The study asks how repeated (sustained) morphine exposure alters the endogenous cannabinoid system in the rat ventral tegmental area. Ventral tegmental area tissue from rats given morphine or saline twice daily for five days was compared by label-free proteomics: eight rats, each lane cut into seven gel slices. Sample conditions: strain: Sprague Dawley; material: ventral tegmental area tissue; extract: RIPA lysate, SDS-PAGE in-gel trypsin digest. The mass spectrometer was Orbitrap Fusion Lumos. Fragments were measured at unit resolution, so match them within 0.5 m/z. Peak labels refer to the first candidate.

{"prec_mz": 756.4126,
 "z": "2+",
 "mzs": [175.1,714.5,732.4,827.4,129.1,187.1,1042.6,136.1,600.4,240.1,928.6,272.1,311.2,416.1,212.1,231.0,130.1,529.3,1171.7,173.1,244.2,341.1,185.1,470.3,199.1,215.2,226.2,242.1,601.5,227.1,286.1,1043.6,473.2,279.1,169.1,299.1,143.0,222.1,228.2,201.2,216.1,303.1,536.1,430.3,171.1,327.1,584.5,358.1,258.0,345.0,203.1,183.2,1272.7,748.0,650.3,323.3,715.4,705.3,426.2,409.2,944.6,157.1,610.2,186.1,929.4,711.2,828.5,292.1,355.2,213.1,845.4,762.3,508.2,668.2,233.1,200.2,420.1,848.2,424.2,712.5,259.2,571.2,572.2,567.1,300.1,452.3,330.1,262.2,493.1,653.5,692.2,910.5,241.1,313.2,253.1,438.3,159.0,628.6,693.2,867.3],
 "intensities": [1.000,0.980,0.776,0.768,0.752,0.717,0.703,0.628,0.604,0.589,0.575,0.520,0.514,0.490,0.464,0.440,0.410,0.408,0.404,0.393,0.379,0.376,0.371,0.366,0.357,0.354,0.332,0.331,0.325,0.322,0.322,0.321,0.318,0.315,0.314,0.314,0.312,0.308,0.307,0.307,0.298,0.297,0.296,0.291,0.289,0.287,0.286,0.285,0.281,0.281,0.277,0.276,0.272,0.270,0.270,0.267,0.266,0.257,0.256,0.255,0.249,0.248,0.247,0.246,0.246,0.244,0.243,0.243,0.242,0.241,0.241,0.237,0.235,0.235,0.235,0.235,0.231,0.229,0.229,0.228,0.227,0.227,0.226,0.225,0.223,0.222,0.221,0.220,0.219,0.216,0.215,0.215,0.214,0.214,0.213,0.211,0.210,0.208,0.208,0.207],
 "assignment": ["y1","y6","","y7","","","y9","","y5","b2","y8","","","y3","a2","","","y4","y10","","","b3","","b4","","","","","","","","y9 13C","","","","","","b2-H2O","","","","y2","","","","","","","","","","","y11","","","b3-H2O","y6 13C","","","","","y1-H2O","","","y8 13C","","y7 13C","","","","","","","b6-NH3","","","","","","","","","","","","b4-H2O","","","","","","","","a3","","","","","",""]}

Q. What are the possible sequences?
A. (-17.03)-QKTENTLNALLQR
Chance of being right: 99%